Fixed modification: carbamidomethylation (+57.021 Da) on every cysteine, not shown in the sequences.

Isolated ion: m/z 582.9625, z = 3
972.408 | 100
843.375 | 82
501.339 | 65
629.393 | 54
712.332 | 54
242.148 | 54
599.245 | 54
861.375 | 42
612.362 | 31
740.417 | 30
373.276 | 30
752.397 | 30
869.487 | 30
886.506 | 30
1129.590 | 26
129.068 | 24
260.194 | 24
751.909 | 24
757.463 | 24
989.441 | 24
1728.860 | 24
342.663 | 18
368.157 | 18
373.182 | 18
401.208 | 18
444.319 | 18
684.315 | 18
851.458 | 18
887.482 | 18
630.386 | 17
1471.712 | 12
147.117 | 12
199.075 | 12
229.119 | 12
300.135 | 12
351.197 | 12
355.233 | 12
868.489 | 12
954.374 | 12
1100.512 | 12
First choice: EDSERLMEQQGALLK (prob. 99%)
Theoretical neutral mass: 1745.8618 Da
Explained intensity: 69%
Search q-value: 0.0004
Residues whose order the peaks leave open: E1-D2, S3-M7, L14-K15
Annotation: 260.194 [y(2)] | 373.276 [y(3)] | 444.319 [y(4)] | 501.339 [y(5)] | 629.393 [y(6)] | 757.463 [y(7)] | 886.506 [y(8)] | 751.909 [y(13)(2+)] | 861.375 [b(7)] | 612.362 [y(6)-17] | 740.417 [y(7)-17] | 868.489 [y(8)-18] | 869.487 [y(8)-17] | 599.245 [b(5)-18] | 712.332 [b(6)-18] | 843.375 [b(7)-18] | 972.408 [b(8)-18] | 242.148 [int. GAL] | 355.233 [int. GALL] | 373.182 [int. SER]

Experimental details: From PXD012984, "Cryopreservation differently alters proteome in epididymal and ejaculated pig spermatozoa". Sample: Sus scrofa domesticus. The study compares the proteome of fresh and frozen-thawed boar spermatozoa taken from the cauda epididymis and from the ejaculate of the same boars, which differ in how well they survive freezing. Four sperm sources (fresh and frozen-thawed, epididymal and ejaculated) were quantified by SWATH with three technical replicates each. The sample: material: spermatozoa. Digestion of the proteins employed trypsin. For these measurements the instrument was TripleTOF 5600.